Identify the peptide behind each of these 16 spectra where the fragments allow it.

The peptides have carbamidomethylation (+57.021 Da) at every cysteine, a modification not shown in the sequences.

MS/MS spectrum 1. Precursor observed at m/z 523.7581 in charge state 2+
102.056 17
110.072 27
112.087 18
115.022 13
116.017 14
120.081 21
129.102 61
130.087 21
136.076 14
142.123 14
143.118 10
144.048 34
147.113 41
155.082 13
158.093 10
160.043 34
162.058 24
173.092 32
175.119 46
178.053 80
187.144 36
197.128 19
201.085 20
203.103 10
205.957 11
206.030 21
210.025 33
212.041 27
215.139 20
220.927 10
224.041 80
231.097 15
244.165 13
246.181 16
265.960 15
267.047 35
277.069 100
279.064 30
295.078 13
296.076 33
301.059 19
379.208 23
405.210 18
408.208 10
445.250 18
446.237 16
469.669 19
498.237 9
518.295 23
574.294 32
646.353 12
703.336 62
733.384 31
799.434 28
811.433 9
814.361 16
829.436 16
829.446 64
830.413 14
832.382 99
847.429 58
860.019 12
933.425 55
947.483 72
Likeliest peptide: TIEEQEAAR
Probability correct: 90%
Assignments: 102.06 Imm-E, 112.09 Imm-R-NH3, 158.09 y1-NH3+, 175.12 y1+, 187.14 a2+, 197.13 b2-H2O+, 215.14 b2+, 446.24 y4+, 574.29 y5+, 703.34 y6+, 814.36 y7-H2O+, 832.38 y7+

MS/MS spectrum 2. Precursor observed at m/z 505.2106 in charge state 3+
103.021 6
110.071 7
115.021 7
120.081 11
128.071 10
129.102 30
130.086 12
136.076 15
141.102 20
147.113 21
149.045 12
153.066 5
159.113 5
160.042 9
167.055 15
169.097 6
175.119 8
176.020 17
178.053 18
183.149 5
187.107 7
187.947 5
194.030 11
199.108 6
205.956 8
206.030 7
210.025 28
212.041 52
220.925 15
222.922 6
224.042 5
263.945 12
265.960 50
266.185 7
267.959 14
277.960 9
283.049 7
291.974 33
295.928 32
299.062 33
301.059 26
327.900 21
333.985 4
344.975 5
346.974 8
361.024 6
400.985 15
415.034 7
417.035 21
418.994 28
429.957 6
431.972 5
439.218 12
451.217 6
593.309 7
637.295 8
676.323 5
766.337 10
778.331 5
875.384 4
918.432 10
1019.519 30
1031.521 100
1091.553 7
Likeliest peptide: none found

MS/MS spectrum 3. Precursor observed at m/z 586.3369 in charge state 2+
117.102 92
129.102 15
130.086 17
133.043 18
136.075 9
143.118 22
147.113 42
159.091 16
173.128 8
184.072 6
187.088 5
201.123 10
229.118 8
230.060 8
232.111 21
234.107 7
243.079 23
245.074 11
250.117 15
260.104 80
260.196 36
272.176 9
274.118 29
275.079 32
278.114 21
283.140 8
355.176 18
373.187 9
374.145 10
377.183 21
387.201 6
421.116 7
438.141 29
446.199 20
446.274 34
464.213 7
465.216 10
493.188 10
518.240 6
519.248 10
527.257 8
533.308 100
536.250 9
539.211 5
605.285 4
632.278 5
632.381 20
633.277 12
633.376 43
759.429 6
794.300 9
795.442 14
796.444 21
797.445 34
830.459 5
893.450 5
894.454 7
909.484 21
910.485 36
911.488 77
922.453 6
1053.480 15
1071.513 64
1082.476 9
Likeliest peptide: no peptide assigned

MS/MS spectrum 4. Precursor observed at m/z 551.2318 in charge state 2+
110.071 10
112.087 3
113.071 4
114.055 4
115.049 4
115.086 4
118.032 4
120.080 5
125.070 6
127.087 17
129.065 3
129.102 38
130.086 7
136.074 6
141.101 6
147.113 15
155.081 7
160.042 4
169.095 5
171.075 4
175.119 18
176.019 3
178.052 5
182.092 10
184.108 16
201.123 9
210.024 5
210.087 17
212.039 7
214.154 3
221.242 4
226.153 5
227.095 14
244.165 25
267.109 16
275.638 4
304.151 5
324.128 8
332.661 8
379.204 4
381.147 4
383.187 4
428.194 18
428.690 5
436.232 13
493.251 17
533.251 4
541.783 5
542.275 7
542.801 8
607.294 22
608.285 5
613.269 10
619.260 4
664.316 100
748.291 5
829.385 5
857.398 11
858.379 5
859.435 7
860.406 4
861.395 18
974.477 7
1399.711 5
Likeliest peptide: no peptide assigned

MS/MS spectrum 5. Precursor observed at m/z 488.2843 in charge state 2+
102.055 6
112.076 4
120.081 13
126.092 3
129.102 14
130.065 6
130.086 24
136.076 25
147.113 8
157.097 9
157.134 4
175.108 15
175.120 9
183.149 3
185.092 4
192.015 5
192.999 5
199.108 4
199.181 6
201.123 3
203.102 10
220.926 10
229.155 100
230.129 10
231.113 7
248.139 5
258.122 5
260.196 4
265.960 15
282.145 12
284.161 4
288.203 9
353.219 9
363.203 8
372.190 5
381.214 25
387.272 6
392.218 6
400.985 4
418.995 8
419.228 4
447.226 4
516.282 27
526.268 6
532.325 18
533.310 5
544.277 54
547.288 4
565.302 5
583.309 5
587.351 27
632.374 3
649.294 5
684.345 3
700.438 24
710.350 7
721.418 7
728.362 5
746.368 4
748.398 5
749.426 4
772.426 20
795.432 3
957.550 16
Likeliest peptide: no reliable match

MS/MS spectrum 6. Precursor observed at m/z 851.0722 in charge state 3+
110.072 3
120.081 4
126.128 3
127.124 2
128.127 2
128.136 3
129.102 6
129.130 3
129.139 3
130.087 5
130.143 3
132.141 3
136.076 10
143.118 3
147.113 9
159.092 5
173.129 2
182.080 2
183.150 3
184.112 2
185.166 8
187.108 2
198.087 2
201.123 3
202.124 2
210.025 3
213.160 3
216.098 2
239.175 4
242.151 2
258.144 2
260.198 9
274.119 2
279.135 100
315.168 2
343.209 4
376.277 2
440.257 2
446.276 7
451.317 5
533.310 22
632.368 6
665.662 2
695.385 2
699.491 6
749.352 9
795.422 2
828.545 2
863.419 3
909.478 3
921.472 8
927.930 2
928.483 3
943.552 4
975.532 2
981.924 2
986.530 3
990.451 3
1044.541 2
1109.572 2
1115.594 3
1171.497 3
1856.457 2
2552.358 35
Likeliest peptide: no reliable match

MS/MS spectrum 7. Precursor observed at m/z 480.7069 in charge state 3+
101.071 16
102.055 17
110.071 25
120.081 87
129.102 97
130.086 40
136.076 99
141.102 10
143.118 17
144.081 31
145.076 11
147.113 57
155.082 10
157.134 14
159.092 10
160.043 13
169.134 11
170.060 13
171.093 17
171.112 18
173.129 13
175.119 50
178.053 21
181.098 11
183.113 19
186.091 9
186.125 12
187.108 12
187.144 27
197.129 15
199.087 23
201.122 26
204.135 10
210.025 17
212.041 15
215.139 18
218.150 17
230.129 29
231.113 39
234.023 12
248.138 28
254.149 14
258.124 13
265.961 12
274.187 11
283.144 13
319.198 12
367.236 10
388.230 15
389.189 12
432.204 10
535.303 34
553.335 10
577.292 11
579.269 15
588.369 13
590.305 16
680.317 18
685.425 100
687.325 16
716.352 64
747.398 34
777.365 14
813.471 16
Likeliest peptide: no peptide assigned

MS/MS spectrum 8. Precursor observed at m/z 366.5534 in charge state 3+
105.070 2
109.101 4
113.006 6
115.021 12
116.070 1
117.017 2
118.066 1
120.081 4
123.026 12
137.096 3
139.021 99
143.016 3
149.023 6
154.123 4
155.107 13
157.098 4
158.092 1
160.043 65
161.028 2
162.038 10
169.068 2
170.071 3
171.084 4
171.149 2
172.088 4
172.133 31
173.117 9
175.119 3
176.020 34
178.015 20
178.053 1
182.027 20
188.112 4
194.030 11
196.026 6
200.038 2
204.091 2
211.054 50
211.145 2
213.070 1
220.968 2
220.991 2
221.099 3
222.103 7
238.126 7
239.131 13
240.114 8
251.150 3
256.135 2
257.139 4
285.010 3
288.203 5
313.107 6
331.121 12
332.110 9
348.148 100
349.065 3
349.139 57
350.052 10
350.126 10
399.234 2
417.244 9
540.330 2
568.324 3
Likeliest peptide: LHLGFIEIR
Probability correct: 45%
Assignments: 120.08 Imm-F, 158.09 y1-NH3+, 175.12 y1+, 251.15 b2+, 288.20 y2+, 399.23 y3-H2O+, 417.24 y3+, 540.33 a5+, 568.32 b5+

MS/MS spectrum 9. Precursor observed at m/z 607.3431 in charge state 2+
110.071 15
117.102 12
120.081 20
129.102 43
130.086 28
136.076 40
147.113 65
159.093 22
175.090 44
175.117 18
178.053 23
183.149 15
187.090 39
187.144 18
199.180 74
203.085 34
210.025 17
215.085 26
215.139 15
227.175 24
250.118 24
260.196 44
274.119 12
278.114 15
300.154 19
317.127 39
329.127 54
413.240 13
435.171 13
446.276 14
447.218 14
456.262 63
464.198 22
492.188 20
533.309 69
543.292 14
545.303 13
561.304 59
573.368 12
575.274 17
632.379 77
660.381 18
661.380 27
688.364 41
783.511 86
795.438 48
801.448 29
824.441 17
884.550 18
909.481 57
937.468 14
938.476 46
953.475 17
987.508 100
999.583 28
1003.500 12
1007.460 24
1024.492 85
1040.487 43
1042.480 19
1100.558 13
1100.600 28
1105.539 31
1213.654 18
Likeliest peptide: no peptide assigned

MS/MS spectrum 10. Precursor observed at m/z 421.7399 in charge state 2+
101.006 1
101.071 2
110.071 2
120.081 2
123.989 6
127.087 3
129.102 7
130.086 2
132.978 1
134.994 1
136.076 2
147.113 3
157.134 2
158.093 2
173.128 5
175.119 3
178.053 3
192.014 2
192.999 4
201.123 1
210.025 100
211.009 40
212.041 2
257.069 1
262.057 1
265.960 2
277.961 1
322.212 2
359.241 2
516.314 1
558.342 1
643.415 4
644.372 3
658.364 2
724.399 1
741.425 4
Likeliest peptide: TPGEIGLR
Probability correct: 70%
Assignments: 158.09 y1-NH3+, 175.12 y1+, 644.37 y6+, 724.40 y7-NH3+, 741.43 y7+

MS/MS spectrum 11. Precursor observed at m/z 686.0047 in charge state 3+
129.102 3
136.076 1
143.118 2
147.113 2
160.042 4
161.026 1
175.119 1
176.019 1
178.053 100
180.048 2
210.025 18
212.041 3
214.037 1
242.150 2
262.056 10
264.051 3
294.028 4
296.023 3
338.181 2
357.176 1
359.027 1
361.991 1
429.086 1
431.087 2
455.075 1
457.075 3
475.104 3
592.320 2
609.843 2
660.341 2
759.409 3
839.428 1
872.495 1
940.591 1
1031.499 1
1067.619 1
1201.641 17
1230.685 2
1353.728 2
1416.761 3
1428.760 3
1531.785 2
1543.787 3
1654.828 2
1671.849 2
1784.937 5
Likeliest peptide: not identified

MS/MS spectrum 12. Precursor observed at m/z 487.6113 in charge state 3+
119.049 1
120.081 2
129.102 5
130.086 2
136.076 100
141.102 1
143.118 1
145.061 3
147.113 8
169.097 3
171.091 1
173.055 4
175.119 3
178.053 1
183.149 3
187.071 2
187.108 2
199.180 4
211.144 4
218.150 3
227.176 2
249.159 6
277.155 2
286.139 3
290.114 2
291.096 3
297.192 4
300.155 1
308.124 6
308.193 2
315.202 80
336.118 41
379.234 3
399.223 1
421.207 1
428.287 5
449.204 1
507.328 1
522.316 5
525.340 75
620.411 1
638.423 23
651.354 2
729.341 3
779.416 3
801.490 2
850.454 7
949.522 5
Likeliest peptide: ILDAVVAQEPLHR
Probability correct: 85%
Assignments: 175.12 y1+, 199.18 a2+, 227.18 b2+, 522.32 y4+, 651.35 y5+, 779.42 y6+, 850.45 y7+, 949.52 y8+

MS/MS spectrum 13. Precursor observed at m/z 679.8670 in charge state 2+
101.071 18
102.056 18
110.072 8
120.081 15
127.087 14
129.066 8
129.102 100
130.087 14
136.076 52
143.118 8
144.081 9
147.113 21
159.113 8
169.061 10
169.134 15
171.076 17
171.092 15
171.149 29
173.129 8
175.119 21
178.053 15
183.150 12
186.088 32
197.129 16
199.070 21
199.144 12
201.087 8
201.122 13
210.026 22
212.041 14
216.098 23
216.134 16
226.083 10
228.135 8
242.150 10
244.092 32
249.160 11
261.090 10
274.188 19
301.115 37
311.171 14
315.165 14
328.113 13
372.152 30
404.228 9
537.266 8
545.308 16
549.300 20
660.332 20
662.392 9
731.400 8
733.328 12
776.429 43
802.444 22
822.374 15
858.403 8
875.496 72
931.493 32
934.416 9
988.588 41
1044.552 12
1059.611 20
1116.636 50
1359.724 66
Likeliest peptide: no confident match

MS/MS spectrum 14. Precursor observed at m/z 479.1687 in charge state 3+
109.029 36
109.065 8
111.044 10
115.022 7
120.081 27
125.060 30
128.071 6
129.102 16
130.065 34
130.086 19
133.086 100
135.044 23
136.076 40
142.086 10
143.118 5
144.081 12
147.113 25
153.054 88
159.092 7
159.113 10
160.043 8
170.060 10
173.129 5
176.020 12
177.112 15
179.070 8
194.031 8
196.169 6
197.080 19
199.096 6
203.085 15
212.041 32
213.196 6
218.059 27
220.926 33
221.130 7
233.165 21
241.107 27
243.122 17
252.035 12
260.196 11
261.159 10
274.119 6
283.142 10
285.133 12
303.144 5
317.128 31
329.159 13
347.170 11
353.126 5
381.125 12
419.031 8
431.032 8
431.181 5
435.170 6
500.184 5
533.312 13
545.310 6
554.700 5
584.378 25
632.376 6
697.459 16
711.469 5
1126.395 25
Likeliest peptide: none found

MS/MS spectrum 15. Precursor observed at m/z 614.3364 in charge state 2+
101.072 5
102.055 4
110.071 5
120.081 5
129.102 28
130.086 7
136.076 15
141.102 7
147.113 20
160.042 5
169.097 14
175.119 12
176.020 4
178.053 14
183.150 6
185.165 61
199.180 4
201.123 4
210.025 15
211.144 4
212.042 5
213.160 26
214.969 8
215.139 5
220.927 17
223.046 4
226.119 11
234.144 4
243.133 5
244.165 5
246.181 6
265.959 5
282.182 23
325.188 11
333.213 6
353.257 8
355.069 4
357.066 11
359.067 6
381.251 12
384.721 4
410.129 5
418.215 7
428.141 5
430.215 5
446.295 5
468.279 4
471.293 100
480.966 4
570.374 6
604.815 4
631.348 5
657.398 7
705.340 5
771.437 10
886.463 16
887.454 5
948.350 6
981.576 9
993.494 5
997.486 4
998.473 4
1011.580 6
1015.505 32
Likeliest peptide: VLEDNSVPQVK
Probability correct: 90%
Assignments: 101.07 Imm-Q, 102.06 Imm-E, 129.10 y1-H2O+, 130.09 y1-NH3+, 147.11 y1+, 185.17 a2+, 213.16 b2+, 215.14 internal LE-CO, 226.12 internal PQ, 243.13 internal LE, 246.18 y2+, 325.19 internal VPQ, 471.29 y4+, 657.40 y6+, 771.44 y7+, 886.46 y8+, 997.49 y9-H2O+, 998.47 y9-NH3+, 1015.51 y9+

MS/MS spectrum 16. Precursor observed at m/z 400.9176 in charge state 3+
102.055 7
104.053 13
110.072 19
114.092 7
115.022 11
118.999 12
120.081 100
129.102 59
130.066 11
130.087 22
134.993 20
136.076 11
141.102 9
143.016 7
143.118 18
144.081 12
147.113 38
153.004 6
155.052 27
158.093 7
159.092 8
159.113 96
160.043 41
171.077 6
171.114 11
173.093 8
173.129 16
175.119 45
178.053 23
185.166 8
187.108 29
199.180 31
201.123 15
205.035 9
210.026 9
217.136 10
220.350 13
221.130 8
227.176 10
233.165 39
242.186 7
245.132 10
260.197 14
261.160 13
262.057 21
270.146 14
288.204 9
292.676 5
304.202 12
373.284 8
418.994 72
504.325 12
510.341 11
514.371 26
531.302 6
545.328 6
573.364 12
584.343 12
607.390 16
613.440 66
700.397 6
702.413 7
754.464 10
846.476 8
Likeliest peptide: LLKNDLMLIK
Probability correct: 90%
Assignments: 104.05 Imm-M, 129.10 y1-H2O+, 130.09 y1-NH3+, 147.11 y1+, 199.18 a2+, 227.18 b2+, 242.19 y2-H2O+, 260.20 y2+, 292.68 b5++, 373.28 y3+, 504.33 y4+, 584.34 b5+, 846.48 y7+

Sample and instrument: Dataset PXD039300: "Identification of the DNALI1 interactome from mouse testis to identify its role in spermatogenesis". Sample: Mus musculus. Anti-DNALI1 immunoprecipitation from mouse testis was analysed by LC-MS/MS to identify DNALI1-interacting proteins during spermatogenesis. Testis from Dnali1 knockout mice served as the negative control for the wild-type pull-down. Protease for the digest: trypsin. The software merged each recognised isotope cluster into one peak at charge 1.